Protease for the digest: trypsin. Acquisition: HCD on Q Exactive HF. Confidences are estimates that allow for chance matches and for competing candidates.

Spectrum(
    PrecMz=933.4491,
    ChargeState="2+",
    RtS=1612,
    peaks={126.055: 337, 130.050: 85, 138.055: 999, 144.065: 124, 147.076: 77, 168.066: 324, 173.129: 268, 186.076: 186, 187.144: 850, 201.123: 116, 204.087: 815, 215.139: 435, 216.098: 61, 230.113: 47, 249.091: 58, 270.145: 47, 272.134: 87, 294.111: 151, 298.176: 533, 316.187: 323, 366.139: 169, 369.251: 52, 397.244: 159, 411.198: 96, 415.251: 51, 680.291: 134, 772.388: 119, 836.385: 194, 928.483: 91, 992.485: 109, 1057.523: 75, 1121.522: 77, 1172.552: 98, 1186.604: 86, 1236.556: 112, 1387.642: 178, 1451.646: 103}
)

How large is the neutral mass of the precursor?
Subtract 1.00728 from the m/z and multiply the result by 2: 1864.884 Da.

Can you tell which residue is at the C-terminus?
Glutamine, written Q.

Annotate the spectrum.
130.050 y1-NH3; 147.076 y1; 173.129 int(TV-CO); 187.144 a2; 201.123 int(TV); 215.139 b2; 216.098 int(SQ); 230.113 y2-CH4SO; 249.091 int(TM[Oxidation]); 294.111 y2; 298.176 b3-H2O; 316.187 b3; 397.244 b4-H2O; 415.251 b4; 680.291 y6; 836.385 y7; 928.483 y9-CH4SO; 992.485 y9; 1057.523 y10-CH4SO; 1121.522 y10; 1172.552 y11-CH4SO; 1186.604 b11; 1236.556 y11; 1387.642 y13-CH4SO; 1451.646 y13

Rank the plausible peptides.
1) TITVSQDEGVRPSTTM[Oxidation]Q	near certain, 99%